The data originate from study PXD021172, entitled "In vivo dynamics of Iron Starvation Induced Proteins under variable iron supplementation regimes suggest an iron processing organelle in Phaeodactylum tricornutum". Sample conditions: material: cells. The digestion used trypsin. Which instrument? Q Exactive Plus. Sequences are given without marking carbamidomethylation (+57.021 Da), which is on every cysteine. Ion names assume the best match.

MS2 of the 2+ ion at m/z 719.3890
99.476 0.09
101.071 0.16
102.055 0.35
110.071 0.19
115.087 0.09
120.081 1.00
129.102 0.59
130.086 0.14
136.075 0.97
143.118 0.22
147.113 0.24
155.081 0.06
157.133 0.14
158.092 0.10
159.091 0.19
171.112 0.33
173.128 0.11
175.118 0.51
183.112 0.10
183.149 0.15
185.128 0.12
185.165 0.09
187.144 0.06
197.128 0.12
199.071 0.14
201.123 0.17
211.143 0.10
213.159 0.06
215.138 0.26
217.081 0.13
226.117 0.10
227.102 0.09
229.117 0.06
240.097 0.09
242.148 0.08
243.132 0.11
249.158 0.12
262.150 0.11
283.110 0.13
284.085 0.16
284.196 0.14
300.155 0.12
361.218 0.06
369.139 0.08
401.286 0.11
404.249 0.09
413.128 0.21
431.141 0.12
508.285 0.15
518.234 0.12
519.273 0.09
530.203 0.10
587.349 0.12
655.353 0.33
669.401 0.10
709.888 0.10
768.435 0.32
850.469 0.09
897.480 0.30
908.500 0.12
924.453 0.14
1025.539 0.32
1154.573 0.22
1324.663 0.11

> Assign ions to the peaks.
101.071,imm(Q)
102.055,imm(E)
120.081,imm(F)
143.118,a_2
158.092,y_1-NH3
171.112,b_2
175.118,y_1
262.150,y_2
284.196,b_3
300.155,internal-GLE
361.218,y_3
508.285,y_4
655.353,y_5
768.435,y_6
897.480,y_7
1025.539,y_8
1154.573,y_9

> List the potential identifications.
  IGLEQEIFFVSR, 99%

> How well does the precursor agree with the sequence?
From the calculated m/z, 719.3905, an error of -2.0 ppm follows.

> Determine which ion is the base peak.
m/z 120.081 is due to imm(F), that is, the immonium ion of phenylalanine.

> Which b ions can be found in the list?
b2 and b3.